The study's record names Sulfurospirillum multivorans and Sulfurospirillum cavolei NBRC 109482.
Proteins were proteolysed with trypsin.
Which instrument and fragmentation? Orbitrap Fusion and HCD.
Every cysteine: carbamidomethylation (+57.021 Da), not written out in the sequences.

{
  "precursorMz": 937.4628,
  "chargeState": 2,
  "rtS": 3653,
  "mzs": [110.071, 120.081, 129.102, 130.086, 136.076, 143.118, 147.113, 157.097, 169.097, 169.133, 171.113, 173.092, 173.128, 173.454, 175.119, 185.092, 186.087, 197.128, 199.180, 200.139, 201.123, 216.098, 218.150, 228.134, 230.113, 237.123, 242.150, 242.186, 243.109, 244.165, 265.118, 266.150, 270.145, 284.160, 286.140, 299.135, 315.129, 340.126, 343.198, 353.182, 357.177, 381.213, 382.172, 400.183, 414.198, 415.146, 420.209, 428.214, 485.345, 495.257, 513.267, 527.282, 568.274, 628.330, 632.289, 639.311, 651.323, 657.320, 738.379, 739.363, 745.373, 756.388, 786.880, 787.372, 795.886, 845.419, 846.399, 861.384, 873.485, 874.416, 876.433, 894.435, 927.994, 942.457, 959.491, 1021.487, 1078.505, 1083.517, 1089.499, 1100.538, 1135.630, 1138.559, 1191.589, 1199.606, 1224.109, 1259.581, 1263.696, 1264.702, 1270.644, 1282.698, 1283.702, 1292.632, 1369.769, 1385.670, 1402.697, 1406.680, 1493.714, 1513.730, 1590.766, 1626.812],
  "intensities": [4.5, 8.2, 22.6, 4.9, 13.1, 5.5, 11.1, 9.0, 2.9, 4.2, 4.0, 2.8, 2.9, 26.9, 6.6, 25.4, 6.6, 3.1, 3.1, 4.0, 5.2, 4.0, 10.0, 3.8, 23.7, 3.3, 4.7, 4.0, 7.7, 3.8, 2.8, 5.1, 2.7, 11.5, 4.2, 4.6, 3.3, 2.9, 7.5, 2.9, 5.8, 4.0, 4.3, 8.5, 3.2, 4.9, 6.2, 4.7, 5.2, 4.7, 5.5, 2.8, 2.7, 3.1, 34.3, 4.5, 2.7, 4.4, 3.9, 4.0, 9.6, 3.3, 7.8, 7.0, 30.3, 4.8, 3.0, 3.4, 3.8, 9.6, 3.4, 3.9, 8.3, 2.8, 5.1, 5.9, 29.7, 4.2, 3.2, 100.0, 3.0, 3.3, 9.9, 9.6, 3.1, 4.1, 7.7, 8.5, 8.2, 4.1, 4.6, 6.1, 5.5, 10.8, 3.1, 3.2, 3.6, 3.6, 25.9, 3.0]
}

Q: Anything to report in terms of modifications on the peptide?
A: No, there is none to report.

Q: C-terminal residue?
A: The residue is lysine (K).

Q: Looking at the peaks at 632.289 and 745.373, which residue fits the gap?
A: The gap equals 113.084 and corresponds to leucine or isoleucine (L/I), which has a residue mass of 113.084.

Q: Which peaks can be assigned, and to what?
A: 147.113 = y1, 218.150 = y2, 420.209 = y4, 632.289 = y6, 745.373 = y7, 874.416 = y8, 1021.487 = y9, 1078.505 = y10, 1191.589 = y11, 1292.632 = y12, 1406.680 = y13, 1493.714 = y14, 1590.766 = y15, 795.886 = y15(2+), 845.419 = y16(2+), 185.092 = b2, 284.160 = b3, 381.213 = b4, 129.102 = y1-H2O, 130.086 = y1-NH3, 200.139 = y2-H2O, 201.123 = y2-NH3, 786.880 = y15-H2O(2+), 787.372 = y15-NH3(2+), 266.150 = b3-H2O, 157.097 = a2, 299.135 = internal PSN, 400.183 = internal PSNT, 415.146 = internal PDSD, 495.257 = internal PVPSN, 513.267 = internal PSNTL, 120.081 = immonium F

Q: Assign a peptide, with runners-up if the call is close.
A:
* SPVPSNTLGFELPDSDAK (prob. 0.99)

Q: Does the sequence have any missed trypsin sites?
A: Missed cleavages: none.